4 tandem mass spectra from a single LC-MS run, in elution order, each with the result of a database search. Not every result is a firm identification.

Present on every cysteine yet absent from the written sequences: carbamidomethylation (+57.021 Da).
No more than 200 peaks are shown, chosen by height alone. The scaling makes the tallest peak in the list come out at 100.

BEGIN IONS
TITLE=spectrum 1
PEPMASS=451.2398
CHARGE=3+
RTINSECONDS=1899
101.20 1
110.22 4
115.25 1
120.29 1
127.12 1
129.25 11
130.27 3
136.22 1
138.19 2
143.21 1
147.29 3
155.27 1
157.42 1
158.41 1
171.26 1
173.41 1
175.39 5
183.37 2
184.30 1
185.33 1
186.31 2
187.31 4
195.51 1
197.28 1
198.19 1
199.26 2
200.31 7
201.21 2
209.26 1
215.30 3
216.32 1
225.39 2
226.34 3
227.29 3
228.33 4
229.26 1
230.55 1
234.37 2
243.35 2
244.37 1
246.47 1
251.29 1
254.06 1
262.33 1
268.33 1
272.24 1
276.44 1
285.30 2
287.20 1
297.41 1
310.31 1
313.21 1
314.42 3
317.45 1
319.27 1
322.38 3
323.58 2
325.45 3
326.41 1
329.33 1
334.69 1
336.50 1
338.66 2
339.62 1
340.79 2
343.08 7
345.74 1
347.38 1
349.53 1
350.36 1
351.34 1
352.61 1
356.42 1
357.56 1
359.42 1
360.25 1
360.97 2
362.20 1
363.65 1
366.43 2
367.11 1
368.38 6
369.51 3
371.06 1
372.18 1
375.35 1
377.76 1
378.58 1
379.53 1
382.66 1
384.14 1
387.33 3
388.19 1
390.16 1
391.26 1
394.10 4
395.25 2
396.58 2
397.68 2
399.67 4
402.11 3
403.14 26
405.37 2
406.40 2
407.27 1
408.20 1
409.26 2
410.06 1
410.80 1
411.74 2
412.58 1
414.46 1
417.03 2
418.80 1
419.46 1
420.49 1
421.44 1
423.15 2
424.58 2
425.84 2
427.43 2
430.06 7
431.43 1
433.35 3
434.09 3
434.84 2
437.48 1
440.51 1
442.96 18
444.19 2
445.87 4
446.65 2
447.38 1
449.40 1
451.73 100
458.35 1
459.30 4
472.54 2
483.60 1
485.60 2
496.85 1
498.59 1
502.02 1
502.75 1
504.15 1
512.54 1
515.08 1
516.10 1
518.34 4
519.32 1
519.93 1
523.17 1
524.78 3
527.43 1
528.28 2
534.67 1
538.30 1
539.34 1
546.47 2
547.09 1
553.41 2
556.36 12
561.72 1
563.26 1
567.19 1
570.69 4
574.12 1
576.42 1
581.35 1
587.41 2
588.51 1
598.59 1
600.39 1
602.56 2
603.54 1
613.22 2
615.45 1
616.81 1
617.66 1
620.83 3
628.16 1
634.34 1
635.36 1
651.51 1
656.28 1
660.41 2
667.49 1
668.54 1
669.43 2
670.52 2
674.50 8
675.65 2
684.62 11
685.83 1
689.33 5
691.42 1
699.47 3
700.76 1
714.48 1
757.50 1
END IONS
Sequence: none found

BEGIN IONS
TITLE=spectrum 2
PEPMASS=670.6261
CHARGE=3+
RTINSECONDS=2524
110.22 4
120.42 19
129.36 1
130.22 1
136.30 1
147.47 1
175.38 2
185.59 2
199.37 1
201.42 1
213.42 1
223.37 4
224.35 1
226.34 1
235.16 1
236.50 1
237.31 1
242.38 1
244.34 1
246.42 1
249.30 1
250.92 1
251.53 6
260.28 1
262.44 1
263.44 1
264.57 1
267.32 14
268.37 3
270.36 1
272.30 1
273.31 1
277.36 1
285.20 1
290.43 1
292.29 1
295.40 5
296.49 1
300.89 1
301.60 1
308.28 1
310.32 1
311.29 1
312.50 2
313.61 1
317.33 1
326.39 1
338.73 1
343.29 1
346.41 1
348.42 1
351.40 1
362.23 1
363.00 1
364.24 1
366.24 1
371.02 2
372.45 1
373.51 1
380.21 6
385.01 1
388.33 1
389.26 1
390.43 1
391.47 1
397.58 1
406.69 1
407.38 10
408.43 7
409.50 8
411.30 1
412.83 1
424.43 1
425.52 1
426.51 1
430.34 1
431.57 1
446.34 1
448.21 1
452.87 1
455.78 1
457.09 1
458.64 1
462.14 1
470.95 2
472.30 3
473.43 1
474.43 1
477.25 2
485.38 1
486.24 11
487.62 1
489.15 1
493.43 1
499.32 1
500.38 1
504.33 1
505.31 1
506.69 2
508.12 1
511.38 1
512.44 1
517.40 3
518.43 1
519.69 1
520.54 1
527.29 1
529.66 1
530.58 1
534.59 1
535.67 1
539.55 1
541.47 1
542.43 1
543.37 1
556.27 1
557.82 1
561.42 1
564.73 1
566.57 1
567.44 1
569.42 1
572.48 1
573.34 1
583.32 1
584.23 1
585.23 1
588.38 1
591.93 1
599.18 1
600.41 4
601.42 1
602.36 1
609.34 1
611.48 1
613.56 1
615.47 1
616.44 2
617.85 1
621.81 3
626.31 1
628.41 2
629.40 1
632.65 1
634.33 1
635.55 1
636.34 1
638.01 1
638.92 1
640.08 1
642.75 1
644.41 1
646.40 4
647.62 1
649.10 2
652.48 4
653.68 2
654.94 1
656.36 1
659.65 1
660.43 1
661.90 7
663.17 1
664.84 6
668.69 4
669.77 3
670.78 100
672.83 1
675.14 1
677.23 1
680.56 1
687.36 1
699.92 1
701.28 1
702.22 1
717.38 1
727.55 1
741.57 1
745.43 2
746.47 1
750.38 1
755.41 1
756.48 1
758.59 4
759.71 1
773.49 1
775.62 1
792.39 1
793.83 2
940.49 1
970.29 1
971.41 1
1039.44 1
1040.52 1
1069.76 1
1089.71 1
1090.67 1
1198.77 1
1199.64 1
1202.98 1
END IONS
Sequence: FFESYHEVPDGTQ(deam)CHR
How sure: 0.70
Close rivals: FFESYHEVPDGTQCHR as its M+1 isotope (0.15); none of these (0.15)
Organism: Mus musculus
Ions assigned, assuming the first: {"110.22": "imm H", "267.32": "a2", "380.21": "y6^2", "470.95": "b7^2", "472.30": "y3", "473.43": "y3 iso1", "477.25": "y8-H2O^2", "486.24": "y8^2", "600.41": "y10^2", "621.81": "y15^3", "664.84": "parent-H2O^3", "793.83": "y13^2", "1039.44": "b8"}

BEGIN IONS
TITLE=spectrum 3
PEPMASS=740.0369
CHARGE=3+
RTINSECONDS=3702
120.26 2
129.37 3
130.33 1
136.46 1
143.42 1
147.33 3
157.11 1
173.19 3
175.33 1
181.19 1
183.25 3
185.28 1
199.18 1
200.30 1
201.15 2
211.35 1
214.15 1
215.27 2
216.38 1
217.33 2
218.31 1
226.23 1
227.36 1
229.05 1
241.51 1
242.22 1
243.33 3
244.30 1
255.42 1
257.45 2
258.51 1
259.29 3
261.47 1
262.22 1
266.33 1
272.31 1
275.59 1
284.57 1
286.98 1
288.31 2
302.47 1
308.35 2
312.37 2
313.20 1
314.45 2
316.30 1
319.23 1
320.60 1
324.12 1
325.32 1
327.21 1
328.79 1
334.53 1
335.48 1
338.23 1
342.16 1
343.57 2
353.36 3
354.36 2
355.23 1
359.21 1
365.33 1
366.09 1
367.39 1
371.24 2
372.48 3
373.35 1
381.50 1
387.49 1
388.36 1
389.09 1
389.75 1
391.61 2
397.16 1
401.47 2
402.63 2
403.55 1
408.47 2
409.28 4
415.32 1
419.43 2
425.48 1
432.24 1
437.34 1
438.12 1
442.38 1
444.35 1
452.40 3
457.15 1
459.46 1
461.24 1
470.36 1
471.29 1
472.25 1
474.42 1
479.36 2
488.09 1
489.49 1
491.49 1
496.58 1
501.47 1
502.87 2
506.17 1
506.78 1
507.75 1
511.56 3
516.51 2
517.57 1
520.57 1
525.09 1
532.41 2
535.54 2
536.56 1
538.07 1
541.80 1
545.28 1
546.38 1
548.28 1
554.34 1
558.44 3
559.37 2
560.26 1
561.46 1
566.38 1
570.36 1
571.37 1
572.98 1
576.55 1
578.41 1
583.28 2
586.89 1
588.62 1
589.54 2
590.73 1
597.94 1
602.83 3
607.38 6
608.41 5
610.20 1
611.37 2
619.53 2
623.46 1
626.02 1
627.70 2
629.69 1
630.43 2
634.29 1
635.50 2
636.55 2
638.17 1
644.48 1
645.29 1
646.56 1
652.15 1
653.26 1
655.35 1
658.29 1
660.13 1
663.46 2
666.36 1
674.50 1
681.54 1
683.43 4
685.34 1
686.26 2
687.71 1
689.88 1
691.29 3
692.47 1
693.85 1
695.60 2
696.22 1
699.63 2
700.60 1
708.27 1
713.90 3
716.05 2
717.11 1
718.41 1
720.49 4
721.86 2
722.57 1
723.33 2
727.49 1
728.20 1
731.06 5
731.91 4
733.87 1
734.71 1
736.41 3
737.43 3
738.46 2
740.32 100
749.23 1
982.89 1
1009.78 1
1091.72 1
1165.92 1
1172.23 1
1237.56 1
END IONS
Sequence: EATSVLGEHQALCTITSFPR as its M+1 isotope
How sure: 0.90
Formula: C95H153N27O32S
Organism: Mus musculus
Ions assigned: {"120.26": "imm F", "173.19": "a2", "201.15": "b2", "272.31": "y2", "389.09": "b4", "506.17": "y4", "607.38": "y5", "658.29": "b7", "716.05": "y12^2", "720.49": "y6"}

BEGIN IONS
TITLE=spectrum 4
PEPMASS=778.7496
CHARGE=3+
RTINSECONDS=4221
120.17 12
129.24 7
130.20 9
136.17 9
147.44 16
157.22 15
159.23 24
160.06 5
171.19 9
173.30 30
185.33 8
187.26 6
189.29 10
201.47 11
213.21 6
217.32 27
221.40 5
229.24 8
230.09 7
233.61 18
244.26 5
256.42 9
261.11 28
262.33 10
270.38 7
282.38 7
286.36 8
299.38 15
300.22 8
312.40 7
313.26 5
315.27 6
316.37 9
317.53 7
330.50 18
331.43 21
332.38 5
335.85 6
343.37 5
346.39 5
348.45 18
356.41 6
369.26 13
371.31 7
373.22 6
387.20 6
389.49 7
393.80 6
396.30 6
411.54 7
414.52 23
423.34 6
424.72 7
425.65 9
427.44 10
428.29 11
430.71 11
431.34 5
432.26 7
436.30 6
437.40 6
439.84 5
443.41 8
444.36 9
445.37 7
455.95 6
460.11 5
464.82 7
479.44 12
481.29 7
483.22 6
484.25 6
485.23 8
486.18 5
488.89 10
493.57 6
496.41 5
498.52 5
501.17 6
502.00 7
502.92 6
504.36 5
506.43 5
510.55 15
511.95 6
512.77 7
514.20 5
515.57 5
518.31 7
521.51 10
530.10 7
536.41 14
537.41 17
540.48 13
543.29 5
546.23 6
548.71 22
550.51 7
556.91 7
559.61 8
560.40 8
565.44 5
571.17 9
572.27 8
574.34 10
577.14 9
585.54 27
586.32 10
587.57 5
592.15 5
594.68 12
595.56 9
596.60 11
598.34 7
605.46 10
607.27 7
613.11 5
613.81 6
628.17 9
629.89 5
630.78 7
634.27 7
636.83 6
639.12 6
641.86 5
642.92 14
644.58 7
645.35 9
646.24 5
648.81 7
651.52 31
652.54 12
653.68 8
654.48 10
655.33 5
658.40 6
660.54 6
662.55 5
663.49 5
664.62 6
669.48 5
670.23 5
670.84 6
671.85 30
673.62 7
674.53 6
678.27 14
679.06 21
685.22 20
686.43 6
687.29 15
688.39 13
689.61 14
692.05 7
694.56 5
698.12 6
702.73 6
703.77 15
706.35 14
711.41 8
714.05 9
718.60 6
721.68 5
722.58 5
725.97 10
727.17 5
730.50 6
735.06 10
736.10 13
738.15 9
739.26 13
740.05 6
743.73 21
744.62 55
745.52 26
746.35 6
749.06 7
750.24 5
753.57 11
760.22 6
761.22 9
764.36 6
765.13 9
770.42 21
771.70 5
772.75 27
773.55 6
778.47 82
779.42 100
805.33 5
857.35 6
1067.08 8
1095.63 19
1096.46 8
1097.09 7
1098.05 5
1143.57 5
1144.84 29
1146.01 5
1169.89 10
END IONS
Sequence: IGQGASGTVFTATDVALGQEVAIK as its M+1 isotope
How sure: 0.80
Close rivals: none of these (0.20)
Ions assigned: {"120.17": "imm F", "171.19": "b2", "299.38": "b3", "331.43": "y3", "356.41": "b4", "427.44": "b5", "559.61": "y5", "596.60": "b13^2", "739.26": "b16^2", "744.62": "y7", "745.52": "y7 iso1", "772.75": "parent-H2O^3"}

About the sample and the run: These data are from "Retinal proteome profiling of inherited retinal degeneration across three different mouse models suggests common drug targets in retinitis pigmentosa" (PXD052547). The analysed material came from Mus musculus. The sample: material: retina; genotype: RhoP23H/WT heterozygous; health: retinitis pigmentosa model (autosomal dominant). Digest: trypsin. Acquisition: HCD on Orbitrap Fusion Lumos. Fragments were measured at unit resolution, so match them within 0.5 m/z.